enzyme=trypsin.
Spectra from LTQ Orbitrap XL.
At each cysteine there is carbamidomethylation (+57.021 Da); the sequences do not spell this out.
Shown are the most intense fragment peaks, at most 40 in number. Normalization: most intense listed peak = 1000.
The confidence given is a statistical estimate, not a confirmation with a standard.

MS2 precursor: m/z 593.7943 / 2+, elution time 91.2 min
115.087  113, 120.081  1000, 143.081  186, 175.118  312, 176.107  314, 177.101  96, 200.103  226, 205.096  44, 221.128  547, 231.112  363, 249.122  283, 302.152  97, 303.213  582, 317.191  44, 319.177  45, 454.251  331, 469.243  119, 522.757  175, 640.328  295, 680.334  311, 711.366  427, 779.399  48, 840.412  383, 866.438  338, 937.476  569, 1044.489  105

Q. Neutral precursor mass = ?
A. In daltons, 1185.574, from (m/z − 1.00728) × 2.

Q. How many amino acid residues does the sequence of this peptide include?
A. 11 residues in total.

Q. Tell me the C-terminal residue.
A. Arginine, R.

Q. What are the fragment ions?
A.
- 175.12: y_1
- 317.19: y_3
- 454.25: y_4
- 640.33: y_5
- 711.37: y_6
- 840.41: y_7
- 1044.49: y_9
- 522.76: y_9^2
- 143.08: b_2
- 200.10: b_3
- 115.09: a_2
- 177.10: internal GF-CO
- 205.10: internal GF
- 120.08: imm F

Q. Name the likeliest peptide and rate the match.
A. AAGFEAWHAAR (very likely, 90%)

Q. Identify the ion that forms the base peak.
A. The signal at m/z 120.081 is annotated imm F: the immonium ion of phenylalanine.